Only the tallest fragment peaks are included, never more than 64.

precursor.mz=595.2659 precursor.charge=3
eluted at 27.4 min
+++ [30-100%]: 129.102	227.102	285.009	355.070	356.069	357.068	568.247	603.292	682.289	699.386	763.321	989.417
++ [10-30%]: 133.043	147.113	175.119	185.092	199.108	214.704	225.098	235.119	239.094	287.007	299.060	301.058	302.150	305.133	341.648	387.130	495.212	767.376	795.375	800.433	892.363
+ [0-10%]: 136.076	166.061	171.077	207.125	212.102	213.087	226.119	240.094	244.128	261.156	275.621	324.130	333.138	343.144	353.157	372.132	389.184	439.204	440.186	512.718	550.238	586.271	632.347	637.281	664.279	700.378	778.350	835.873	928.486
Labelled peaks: y1+ +K = 147.113, y2+ +N = 261.156, y6+ = 603.292, y6++ = 302.150, y7+ +C(+57.02) = 763.321, y8+ +E = 892.363, y9+ +P = 989.417, y9++ = 495.212, b2+ +HS = 225.098, b3+ +Q = 353.157, b4+ +S = 440.186, b5+ +Q = 568.247, b6+ +N = 682.289, b6++ = 341.648, b7+ +L = 795.375, y1-H2O+ = 129.102, y2-NH3+ = 244.128, b5-H2O+ = 550.238, b5-H2O++ = 275.621, b6-H2O+ = 664.279, b6-NH3++ = 333.138, b7-NH3+ = 778.350, b7-H2O++ = 389.184, a7+ = 767.376, internal PE-CO = 199.108, internal PGG = 212.102, internal PE = 227.102, internal PGGM = 343.144, internal C(+57.02)PGG = 372.132, internal PEC(+57.02) = 387.130, Imm-C(cam) = 133.043
Top candidate: HSQSQNLPEC(+57.02)PGGMNK
ID confidence: secure
Runners-up: none
Modifications: carbamidomethylation on C10
Chemical formula: C71H114N24O26S2
Calculated mass: 1782.7778 Da
Error: -1.1 ppm
Source protein: Collagen IV NC1 domain-containing protein (DPMN_136098, A0A9D4G366)
Position in protein: 1287-1302
Neutral mass: 1782.776 Da
Residues the ladder does not order: H1-S2, P11-M14

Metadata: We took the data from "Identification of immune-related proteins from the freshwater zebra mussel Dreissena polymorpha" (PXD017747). Derived from Dreissena polymorpha. The proteins had been digested by trypsin. The data come from Q Exactive HF.